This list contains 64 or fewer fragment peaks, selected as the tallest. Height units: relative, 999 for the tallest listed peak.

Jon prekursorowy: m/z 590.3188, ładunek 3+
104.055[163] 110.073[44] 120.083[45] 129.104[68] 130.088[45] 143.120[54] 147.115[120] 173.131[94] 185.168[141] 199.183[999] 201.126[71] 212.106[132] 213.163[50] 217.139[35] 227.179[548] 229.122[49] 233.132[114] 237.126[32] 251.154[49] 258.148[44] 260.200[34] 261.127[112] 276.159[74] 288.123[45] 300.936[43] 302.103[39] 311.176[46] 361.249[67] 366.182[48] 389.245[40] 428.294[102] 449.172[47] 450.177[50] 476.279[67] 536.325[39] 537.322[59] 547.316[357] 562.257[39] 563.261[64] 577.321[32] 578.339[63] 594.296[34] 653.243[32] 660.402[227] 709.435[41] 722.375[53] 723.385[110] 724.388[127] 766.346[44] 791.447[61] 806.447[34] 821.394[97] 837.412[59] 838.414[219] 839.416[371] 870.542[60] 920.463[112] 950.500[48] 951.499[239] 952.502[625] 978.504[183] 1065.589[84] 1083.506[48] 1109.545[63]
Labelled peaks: {"y1 +K": 147.115, "y2 +L": 260.200, "y3 +T": 361.249, "y4 +D": 476.279, "y5 +A": 547.316, "y6 +L": 660.402, "y7 +M": 791.447, "b2 +LV": 213.163, "b5 +LHD": 578.339, "b7 +IN[+0.9840]": 806.447, "b9 +GD": 978.504, "b10 +M": 1109.545, "y1-H2O": 129.104, "y1-NH3": 130.088, "a2": 185.168, "internal ADT": 288.123, "internal LHD": 366.182, "imm. M": 104.055, "imm. H": 110.073}
Best match: LVLHDIN[+0.9840]GDMLADTLK
Confidence: firm, 98%
Formula: C77H129N19O26S; Calculated mass: 1767.9077 Da; Precursor error: +15.2 ppm; Bonds covered: 10 of 15; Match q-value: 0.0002; Neutral mass: 1767.935 Da

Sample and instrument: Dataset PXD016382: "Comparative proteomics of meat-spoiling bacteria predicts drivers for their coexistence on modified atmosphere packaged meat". Sample details: material: bacterial cells; medium: meat simulation medium; time: exponential growth phase. Digestion: trypsin. The measurements used Q Exactive HF-X as the mass spectrometer and HCD for fragmentation.